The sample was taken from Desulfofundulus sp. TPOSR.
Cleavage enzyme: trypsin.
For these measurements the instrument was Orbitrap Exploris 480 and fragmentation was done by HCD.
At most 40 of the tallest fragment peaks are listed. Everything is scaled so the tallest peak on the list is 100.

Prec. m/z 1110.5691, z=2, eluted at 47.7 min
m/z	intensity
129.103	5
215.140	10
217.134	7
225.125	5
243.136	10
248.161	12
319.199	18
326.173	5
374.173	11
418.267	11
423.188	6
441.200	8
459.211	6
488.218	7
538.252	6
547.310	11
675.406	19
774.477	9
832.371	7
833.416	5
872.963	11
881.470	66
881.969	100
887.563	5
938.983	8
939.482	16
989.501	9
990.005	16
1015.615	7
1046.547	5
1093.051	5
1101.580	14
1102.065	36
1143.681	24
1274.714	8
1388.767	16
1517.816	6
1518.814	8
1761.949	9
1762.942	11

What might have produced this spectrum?
ELTDPFENMGAQLVKEVATK (confident, 99%)

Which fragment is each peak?
129.103	y(1)-H2O
215.140	a(2)
225.125	b(2)-H2O
243.136	b(2)
248.161	y(2)
319.199	y(3)
326.173	b(3)-H2O
374.173	int PFE
418.267	y(4)
441.200	b(4)-H2O
459.211	b(4)
488.218	int PFEN
538.252	b(5)-H2O
547.310	y(5)
675.406	y(6)
774.477	y(7)
832.371	b(7)
872.963	y(16)-NH3²⁺
881.470	y(16)²⁺
881.969	y(16)²⁺ M+1
887.563	y(8)
938.983	y(17)²⁺
939.482	y(17)²⁺ M+1
989.501	y(18)²⁺
990.005	y(18)²⁺ M+1
1015.615	y(9)
1101.580	p-H2O²⁺
1102.065	p-NH3²⁺
1143.681	y(11)
1274.714	y(12)
1388.767	y(13)
1517.816	y(14)
1518.814	y(14) M+1
1761.949	y(16)
1762.942	y(16) M+1

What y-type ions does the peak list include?
y2, y3, y4, y5, y6, y7, y8, y9, y11, y12, y13, y14, y16, y17 and y18.

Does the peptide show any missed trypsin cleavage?
Total missed: 1 (after K15).

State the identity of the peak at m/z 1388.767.
The peak at m/z 1388.767 is assigned to y(13), which represents the last 13 residues (NMGAQLVKEVATK), charge 1+.